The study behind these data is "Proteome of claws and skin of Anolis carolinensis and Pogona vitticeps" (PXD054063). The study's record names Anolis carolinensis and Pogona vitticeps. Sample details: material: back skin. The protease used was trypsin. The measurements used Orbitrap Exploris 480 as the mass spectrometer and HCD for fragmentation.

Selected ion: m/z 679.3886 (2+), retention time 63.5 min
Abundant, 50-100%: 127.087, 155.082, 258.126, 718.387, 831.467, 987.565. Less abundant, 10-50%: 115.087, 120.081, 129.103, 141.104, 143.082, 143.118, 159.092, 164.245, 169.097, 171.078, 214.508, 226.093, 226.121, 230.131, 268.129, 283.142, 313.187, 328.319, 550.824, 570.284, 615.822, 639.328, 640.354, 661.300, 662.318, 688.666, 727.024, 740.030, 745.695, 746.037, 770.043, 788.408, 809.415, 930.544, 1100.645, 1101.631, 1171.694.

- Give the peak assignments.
  y7 718.387; y8 +I 831.467; y9 +V 930.544; y10 +G 987.565; y11 +L 1100.645; y11++ 550.824; y12 +A 1171.694; b2 +WA 258.126; y1-H2O 129.103; a2 230.131; imm. W 159.092

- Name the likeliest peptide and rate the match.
  WALGVISAEAGRK 0.99

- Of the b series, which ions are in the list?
  b2.